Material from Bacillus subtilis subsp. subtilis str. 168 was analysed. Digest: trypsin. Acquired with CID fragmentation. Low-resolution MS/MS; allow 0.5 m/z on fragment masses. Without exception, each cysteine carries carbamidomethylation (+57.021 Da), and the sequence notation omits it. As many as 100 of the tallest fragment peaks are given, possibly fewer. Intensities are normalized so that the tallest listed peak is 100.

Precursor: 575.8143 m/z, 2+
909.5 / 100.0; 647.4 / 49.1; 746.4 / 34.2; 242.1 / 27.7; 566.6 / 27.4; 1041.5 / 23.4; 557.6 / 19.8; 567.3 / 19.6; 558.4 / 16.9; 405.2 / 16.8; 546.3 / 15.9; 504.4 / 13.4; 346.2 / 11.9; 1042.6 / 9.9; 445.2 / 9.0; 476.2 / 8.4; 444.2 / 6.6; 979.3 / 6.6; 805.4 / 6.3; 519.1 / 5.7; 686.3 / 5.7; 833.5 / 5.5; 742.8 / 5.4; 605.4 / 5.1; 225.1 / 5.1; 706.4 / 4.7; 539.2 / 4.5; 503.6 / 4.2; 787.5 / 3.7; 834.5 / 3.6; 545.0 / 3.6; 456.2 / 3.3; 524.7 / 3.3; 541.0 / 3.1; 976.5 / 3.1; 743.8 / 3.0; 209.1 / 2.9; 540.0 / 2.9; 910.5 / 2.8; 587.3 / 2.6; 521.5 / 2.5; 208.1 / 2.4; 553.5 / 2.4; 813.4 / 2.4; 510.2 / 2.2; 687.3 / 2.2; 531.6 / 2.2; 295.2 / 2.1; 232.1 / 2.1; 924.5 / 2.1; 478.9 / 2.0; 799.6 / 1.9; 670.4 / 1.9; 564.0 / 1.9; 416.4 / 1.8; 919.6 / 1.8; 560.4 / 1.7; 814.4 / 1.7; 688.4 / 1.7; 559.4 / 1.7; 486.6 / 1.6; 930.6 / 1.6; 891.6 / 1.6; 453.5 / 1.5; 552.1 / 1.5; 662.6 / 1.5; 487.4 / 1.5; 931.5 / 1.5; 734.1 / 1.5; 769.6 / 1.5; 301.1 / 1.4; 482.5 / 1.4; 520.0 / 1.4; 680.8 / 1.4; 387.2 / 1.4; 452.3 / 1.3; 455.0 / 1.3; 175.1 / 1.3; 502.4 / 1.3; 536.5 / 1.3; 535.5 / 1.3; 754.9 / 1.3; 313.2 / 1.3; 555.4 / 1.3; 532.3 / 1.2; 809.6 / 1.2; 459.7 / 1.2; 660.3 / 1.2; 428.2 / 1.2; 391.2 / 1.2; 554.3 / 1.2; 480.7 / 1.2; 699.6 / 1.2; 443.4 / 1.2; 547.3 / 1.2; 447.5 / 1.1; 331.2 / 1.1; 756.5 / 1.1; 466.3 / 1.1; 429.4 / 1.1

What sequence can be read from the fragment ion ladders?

The precursor, m/z 575.8143 with charge state 2+, has neutral mass 1149.614 Da.

Here is the y series, read from the C-terminus and starting from water plus a proton (19.018):
y2 232.1: +213.1 = possibly G + R, or N + V
y3 346.2: +114.1 = N
y4 445.2: +99.0 = V
y5 546.3: +101.1 = T
y6 647.4: +101.1 = T
y7 746.4: +99.0 = V
y8 909.5: +163.1 = Y
Mass difference, last y ion to MH+: 241.1 = possibly K/Q + L/I

b fragments, read from the N-terminus, starting with one proton (1.007):
b2 242.1: +241.1 = possibly K/Q + L/I
b3 405.2: +163.1 = Y
b4 504.4: +99.2 = V
b5 605.4: +101.0 = T
b6 706.4: +101.0 = T
b7 805.4: +99.0 = V
b9 976.5: +171.1 = possibly G + N
Difference between MH+ less water and the last b ion: 156.1 = R

b 976.5 plus y 232.1 differs from the neutral mass plus two protons by 57.0 = G

Partial sequence: [241.1]YVTTVNGR.

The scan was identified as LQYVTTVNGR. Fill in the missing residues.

LQ weighs 241.143, for the gap of 241.1.
Total: 1149.614 Da calculated, 1149.614 Da from the precursor.

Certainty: confident, 99%
Fragment annotation: y8 909.5, y6 647.4, y7 746.4, b2 242.1, precursor-H2O 2+ 566.6, b3 405.2, y5 546.3, b4 504.4, y3 346.2, y4 445.2, a4 476.2, b7 805.4, b5 605.4, b2-NH3 225.1, b6 706.4, b7-H2O 787.5, b9 976.5, y8 13C 910.5, b5-H2O 587.3, y2 232.1, y5 13C 547.3